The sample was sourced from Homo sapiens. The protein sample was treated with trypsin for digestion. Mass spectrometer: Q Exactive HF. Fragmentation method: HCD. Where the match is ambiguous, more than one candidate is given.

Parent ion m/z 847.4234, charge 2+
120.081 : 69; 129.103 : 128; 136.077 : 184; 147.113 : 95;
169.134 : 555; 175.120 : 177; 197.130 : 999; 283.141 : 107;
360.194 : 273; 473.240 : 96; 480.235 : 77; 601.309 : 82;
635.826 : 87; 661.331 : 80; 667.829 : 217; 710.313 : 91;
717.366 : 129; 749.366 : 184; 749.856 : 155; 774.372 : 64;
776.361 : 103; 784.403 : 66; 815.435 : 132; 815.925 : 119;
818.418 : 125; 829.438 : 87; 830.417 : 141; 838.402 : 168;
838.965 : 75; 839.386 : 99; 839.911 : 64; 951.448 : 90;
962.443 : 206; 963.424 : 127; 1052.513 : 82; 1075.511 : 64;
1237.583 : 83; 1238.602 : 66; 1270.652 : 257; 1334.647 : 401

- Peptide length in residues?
  Length: 14 residues.

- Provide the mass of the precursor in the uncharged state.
  1692.832 Da, found by subtracting 1.00728 from the m/z and multiplying the difference by 2.

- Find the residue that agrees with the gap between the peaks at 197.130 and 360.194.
  A difference of 163.064 is observed; it matches tyrosine (Y), residue mass 163.063.

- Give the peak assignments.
  147.113 [y1 +K], 480.235 [y3 +M(ox)W], 710.313 [y5 +TE], 951.448 [y7 +LQ], 1052.513 [y8 +T], 1237.583 [y10 +GQ], 1334.647 [y11 +P], 667.829 [y11++], 749.366 [y12++ +Y], 197.130 [b2 +PV], 360.194 [b3 +Y], 129.103 [y1-H2O], 1270.652 [y11-CH4SO], 635.826 [y11-CH4SO++], 169.134 [a2], 838.402 [prec-H2O++], 283.141 [int PGQ], 136.077 [immonium Y]

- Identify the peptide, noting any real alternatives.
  {"PVYPGQTLQTEM(ox)WK": "confident, 99%"}